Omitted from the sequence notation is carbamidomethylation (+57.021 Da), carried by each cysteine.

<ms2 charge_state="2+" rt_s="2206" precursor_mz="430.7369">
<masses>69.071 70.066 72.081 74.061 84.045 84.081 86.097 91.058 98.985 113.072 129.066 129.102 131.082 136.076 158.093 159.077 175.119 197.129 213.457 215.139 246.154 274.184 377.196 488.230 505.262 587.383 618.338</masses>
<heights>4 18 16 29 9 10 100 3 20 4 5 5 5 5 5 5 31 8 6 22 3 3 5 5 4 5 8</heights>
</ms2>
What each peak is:
m/z 84.05: E-H2O immonium
m/z 86.10: L/I immonium
m/z 158.09: y1-NH3+
m/z 175.12: y1+
m/z 215.14: a2+
m/z 246.15: y2+
m/z 377.20: y3+
m/z 488.23: y4-NH3+
m/z 505.26: y4+
m/z 618.34: y5+
Peptide candidates:
1) EIIQMAR: 99%
Mods: none
Chemical formula: C36H65N11O11S
Theoretical neutral mass: 859.4586 Da
Error: +0.8 ppm
Intensity explained: 56%
Backbone bonds with an ion: 5 of 6
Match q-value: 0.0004
Precursor neutral mass: 859.459 Da
Order not shown by the fragments: E1-I2

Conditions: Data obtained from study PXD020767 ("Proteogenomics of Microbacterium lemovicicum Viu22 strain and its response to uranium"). Origin (species): Microbacterium sp. LEw-1055. Experimental condition: strain: Viu22. Peptides were produced with trypsin as the protease. Analysis was carried out on Q Exactive HF.